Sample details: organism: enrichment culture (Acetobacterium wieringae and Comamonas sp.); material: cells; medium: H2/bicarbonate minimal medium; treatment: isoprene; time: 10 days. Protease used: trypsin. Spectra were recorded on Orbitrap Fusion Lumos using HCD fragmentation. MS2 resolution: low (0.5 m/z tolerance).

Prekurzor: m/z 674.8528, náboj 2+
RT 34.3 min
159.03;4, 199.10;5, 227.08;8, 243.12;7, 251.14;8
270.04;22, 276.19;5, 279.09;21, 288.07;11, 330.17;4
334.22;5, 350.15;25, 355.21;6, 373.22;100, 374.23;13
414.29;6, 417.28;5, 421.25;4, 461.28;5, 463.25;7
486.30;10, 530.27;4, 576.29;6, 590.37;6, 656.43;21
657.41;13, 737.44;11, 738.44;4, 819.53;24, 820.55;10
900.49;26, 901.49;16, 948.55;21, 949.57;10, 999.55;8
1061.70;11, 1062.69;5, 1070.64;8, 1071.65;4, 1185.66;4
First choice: ASELEYGLIPEK, 0.99
Formula: C61H97N13O21 | Precursor error: -0.9 ppm | Matched intensity: 56% | Backbone bonds with an ion: 8 of 11 | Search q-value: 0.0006 | Neutral mass: 1347.691 Da | Residues whose order the peaks leave open: A1-S2, G7-L8, E11-K12
Ions assigned: y2 (276.19), y3 (373.22), y4 (486.30), y6 (656.43), y7 (819.53), y8 (948.55), y9 (1061.70), b2 (159.03), b3 (288.07), b5 (530.27), y3-H2O (355.21), b3-H2O (270.04), y3 M+1 (374.23), y7 M+1 (820.55), y8 M+1 (949.57), y9 M+1 (1062.69)